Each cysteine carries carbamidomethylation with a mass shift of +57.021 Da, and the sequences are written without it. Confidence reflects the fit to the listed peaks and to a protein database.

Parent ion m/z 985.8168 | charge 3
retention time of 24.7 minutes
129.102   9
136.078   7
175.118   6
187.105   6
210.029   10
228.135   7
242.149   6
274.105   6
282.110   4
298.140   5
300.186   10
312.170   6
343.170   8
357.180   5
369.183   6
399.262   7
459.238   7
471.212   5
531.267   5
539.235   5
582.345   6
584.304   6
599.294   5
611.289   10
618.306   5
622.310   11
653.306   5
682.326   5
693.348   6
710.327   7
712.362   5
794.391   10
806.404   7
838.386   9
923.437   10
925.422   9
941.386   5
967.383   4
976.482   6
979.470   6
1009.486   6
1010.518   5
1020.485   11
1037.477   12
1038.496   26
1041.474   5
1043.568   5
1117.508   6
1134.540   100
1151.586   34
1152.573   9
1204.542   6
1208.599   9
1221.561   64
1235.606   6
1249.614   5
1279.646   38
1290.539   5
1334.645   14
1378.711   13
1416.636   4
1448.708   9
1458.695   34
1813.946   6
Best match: DASIWHQSLIGAVENISPNETAYFHR (prob. 99%)
Precursor error: -0.9 ppm | Share of listed intensity explained: 67% | Bond coverage: 20 of 25 | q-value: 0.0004 | Neutral mass: 2954.429 Da
Peak assignments: 136.078 (imm(Y)), 175.118 (y(1)), 228.135 (int(NI)), 242.149 (int(IGA)), 274.105 (b(3)), 357.180 (int(ENI)), 369.183 (b(4)-H2O), 459.238 (y(3)), 539.235 (int(WHQS)), 611.289 (y(10)^2+), 622.310 (y(4)), 693.348 (y(5)), 710.327 (b(6)), 794.391 (y(6)), 838.386 (b(7)), 923.437 (y(7)), 925.422 (b(8)), 1020.485 (b(9)-H2O), 1037.477 (y(8)), 1038.496 (b(9)), 1117.508 (y(9)-NH3), 1134.540 (y(9)), 1151.586 (b(10)), 1204.542 (y(10)-NH3), 1208.599 (b(11)), 1221.561 (y(10)), 1279.646 (b(12)), 1334.645 (y(11)), 1378.711 (b(13)), 1448.708 (y(12))

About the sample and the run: Species of origin: Bacillus thuringiensis. Peptides were produced with trypsin as the protease. Which instrument? TripleTOF 6600.